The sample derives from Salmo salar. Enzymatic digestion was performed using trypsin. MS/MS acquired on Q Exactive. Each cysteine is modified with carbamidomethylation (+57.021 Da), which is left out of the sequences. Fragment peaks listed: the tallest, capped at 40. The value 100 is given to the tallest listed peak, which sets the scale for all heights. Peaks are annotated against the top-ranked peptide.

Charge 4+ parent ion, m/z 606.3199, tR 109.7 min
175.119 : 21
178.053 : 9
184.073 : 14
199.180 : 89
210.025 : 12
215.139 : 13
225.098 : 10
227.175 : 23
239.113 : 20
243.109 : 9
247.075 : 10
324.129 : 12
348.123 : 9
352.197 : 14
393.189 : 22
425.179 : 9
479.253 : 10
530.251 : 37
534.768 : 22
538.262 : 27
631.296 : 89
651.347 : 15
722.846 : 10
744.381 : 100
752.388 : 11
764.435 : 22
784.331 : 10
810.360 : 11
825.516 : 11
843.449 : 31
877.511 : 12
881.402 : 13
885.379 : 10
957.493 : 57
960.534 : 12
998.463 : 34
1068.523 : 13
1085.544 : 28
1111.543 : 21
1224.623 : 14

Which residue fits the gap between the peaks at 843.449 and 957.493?
That is a gap of 114.044, so it matches asparagine (N) (residue mass 114.043).

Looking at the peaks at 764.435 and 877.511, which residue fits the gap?
A difference of 113.076 is observed; it matches leucine or isoleucine (L/I), residue mass 113.084.

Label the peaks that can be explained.
- y1 +R, 175.119
- y3 +SM, 393.189
- y4 +H, 530.251
- y5 +T, 631.296
- y6 +I, 744.381
- y7 +V, 843.449
- y8 +N, 957.493
- y8(2+), 479.253
- y9 +Q, 1085.544
- y12(2+) +MDI, 722.846
- b2 +II, 227.175
- b7, 764.435
- b8 +L, 877.511
- b11 +TMD, 1224.623
- y9-NH3, 1068.523
- y9-NH3(2+), 534.768
- a2, 199.180
- int. LT, 215.139
- int. HS, 225.098
- int. TH, 239.113
- int. QN, 243.109
- int. MD, 247.075
- int. HAD, 324.129
- int. TMD, 348.123
- int. LTH, 352.197
- int. THAD, 425.179

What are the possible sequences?
  IILTHADLTMDIQNVITHSMR, probability 99%

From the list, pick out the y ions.
y1, y3, y4, y5, y6, y7, y8, y9 and y12.

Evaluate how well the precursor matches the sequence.
Calculated m/z: 606.3200; error: -0.1 ppm.

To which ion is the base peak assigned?
The ion y6 accounts for m/z 744.381: the last 6 residues (ITHSMR), charge 1+.